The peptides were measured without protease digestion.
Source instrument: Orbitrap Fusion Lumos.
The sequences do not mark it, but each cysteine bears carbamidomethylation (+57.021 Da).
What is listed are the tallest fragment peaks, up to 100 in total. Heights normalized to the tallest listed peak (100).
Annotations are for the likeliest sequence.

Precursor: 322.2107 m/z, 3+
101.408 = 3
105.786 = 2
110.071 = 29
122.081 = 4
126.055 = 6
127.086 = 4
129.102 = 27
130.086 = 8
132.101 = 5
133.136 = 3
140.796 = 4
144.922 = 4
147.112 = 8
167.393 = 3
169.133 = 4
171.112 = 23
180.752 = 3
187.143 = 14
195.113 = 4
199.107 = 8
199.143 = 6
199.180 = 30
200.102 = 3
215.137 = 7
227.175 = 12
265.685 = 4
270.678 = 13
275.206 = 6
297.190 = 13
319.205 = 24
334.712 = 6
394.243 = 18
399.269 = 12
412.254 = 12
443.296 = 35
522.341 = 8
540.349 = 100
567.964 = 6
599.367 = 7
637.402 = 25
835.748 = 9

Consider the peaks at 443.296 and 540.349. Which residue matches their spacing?
Spacing 97.053 -> proline (P), residue mass 97.053.

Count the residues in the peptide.
Number of residues: 9.

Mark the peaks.
129.102: y_1-H2O; 130.086: y_1-NH3; 147.112: y_1; 171.112: internal-TP-CO; 187.143: internal-IT-CO; 195.113: internal-PP; 199.107: internal-TP; 199.180: a_2; 215.137: internal-IT; 227.175: b_2; 270.678: y_5++; 275.206: y_2; 297.190: internal-PAK; 319.205: y_6++; 394.243: internal-PPAK; 443.296: y_4; 540.349: y_5; 637.402: y_6

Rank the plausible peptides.
- IITPPPAKK - 99%

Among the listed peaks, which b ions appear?
b2.

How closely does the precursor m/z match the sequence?
The mass error is -1.5 ppm, as the calculated m/z is 322.2112.

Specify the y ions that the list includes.
y1, y2, y4, y5 and y6.